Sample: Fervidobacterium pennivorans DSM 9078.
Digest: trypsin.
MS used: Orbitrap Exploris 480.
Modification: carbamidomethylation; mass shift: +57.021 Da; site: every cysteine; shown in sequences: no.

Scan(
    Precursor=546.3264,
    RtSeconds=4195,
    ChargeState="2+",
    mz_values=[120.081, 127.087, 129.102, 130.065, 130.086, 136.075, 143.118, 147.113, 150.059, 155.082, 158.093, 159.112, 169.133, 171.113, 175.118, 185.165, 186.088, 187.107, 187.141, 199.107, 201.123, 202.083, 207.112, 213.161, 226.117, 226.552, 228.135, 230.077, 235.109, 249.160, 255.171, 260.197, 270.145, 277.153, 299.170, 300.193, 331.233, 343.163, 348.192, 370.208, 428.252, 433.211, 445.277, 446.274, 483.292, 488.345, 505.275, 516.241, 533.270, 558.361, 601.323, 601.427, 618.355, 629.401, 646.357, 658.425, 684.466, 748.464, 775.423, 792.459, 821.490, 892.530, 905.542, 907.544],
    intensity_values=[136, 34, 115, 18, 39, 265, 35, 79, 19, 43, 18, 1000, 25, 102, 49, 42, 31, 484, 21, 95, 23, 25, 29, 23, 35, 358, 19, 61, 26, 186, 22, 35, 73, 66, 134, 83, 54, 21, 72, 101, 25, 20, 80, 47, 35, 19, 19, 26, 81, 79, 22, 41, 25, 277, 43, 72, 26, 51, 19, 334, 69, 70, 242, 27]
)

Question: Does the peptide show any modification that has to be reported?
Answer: None to report.

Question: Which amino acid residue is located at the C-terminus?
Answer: K, lysine.

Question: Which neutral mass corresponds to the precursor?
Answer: Multiplying (m/z − 1.00728) by 2 gives a neutral mass of 1090.638 Da.

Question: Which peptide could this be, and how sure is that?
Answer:
1. SVLYALNAIK [0.99]

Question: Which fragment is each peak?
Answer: 129.10 y1-18; 130.09 y1-17; 136.08 Y immonium; 147.11 y1; 158.09 int(NA-28); 159.11 a2; 185.17 int(VL-28); 186.09 int(NA); 187.11 b2; 207.11 int(YA-28); 213.16 int(VL); 228.14 int(LN); 235.11 int(YA); 249.16 int(LY-28); 260.20 y2; 277.15 int(LY); 299.17 int(ALN); 300.19 b3; 331.23 y3; 348.19 int(LYA); 370.21 int(ALNA); 428.25 y4-17; 445.28 y4; 558.36 y5; 629.40 y6; 775.42 y7-17; 792.46 y7; 905.54 y8

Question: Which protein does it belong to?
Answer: Large ribosomal subunit protein uL10 (rplJ, H9UF11), residues 167 to 176.

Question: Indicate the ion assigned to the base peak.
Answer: The annotation at m/z 159.112 is a2, which stands for the first 2 residues (SV), charge 1+, minus CO.

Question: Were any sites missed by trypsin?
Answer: None.

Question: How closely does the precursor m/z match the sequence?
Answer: Expected m/z 546.3266; deviation -0.4 ppm.